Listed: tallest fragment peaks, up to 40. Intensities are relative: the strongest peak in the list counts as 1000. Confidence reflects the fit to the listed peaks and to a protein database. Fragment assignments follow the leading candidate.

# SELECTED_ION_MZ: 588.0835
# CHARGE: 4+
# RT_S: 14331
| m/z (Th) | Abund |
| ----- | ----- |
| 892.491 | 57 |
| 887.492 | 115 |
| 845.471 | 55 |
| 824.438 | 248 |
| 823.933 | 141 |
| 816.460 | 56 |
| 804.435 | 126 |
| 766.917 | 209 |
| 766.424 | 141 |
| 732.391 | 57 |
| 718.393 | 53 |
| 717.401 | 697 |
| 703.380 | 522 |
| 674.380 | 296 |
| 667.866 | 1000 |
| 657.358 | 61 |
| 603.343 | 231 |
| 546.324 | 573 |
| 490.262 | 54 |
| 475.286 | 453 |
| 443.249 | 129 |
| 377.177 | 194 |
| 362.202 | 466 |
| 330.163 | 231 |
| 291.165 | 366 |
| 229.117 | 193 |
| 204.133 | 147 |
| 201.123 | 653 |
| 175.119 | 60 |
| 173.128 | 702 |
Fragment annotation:
m/z 204.13: y2
m/z 291.17: y3
m/z 362.20: y4
m/z 475.29: y5
m/z 546.32: y6
m/z 674.38: y7
m/z 201.12: b2
m/z 330.16: b3
m/z 443.25: b4
m/z 603.34: b11²⁺
m/z 667.87: b12²⁺
m/z 717.40: b13²⁺
m/z 657.36: y7-NH3
m/z 766.92: y15-H2O²⁺
m/z 173.13: a2
m/z 229.12: internal EV
Peptide call: SLELVKEVHGLEVLEQALASGK
Match confidence: near certain
Other possibilities: none in contention
Modifications: none | Formula: C104H177N27O34 | Monoisotopic mass: 2348.2951 Da | Error: +4.2 ppm | Intensity explained: 77% | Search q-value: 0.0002 | From protein: Lipid A biosynthesis lauroyl acyltransferase (PP_0063, Q88RR6) | Organism: Pseudomonas putida

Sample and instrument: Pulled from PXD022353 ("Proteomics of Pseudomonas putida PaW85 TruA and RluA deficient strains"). The sample was taken from Pseudomonas putida KT2440. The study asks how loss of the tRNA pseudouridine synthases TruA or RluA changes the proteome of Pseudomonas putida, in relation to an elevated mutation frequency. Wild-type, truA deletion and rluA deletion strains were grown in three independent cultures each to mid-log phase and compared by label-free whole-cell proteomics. Proteolytic enzyme: trypsin. Mass spectrometer: LTQ Orbitrap XL.